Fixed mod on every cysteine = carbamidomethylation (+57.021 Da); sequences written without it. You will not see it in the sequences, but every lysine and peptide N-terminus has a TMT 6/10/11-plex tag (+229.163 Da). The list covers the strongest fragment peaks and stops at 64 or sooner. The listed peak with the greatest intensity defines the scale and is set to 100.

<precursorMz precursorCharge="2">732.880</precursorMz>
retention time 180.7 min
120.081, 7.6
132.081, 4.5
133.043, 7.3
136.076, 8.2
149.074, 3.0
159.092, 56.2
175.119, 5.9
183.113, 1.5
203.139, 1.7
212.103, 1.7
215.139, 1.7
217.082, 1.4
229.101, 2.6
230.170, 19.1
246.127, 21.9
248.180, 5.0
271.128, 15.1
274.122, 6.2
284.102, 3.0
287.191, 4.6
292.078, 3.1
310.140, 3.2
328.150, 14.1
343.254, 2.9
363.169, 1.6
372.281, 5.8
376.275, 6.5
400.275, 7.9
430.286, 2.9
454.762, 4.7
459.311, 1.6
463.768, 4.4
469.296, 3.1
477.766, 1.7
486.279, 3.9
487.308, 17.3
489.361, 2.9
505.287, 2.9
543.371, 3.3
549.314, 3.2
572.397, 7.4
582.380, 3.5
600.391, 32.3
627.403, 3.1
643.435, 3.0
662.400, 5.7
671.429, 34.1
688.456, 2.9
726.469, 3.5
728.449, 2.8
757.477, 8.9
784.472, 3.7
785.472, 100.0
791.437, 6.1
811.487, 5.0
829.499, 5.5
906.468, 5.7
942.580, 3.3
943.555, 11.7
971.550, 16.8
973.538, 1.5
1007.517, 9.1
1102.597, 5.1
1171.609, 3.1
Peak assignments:
ion	m/z
y2	203.139
y3	363.169
b1	287.191
b2	400.275
b3	487.308
b4	600.391
b5	671.429
b6	785.472
b7	971.550
b8	1102.597
b3-H2O	469.296
b4-H2O	582.380
a2	372.281
a3	459.311
a4	572.397
a5	643.435
a6	757.477
a7	943.555
internal CL-CO	246.127
internal CL	274.122
internal MC	292.078
imm. C(cam)	133.043
imm. W	159.092
whole tag	230.170
Plausible peptides:
1. GISLANWMCLA, 99%
PTMs: only the fixed ones
Chemical formula: C62[13C]4H106N15[15N]O17S2
Theoretical neutral mass: 1463.7468 Da
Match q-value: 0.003
From protein: Lysozyme C (LYZ, P61626)
Residues: 40-50
Precursor neutral mass: 1463.745 Da
Termini: one end was not made by the enzyme

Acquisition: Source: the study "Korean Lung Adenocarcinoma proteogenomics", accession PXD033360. Species of origin: Homo sapiens. Conditions of this sample: material: lung tissue; clinical group: never-smoker lung adenocarcinoma without EGFR or ALK alteration; extract: tryptic peptides, high-pH reversed-phase fraction, global proteome; fraction: 1. Protein cleavage by trypsin. These are HCD spectra acquired on Q Exactive.